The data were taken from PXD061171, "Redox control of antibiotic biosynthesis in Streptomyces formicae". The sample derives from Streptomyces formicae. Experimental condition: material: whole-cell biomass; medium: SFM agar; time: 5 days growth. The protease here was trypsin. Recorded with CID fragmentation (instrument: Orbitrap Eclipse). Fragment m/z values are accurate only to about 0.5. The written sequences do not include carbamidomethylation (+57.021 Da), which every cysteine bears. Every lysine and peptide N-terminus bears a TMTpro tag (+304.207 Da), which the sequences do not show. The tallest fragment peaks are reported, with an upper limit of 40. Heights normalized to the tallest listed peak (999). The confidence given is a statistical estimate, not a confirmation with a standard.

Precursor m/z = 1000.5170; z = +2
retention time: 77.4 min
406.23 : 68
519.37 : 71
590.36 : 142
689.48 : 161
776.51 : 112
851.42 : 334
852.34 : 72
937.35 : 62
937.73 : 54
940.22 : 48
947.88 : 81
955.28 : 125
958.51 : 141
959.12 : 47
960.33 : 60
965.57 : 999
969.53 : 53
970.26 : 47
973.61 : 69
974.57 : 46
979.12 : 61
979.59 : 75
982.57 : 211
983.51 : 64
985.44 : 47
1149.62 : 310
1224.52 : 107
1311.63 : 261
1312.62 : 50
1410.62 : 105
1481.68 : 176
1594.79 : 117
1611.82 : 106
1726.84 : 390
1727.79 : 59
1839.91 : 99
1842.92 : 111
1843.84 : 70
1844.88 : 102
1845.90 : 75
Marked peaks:
851.42,y7+
1224.52,y12+
1311.63,y13+
1410.62,y14+
1481.68,y15+
1594.79,y16+
406.23,b1+
519.37,b2+
590.36,b3+
689.48,b4+
776.51,b5+
1149.62,b10+
1611.82,b14+
1726.84,b15+
852.34,y7+ iso1
1312.62,y13+ iso1
1727.79,b15+ iso1
Call: TIAVSGGSGDSLFDDVR (almost certain, 99%)
Molecular formula: C79[13C]7H139N21[15N]2O31; Calculated mass: 1999.0183 Da; Precursor error: +0.6 ppm; Intensity explained: 49%; Protein match: GTP cyclohydrolase 1 type 2 homolog (KY5_2360c, A0A291Q753); Location: 181-197; Organism: Streptomyces formicae; Neutral mass: 1999.019 Da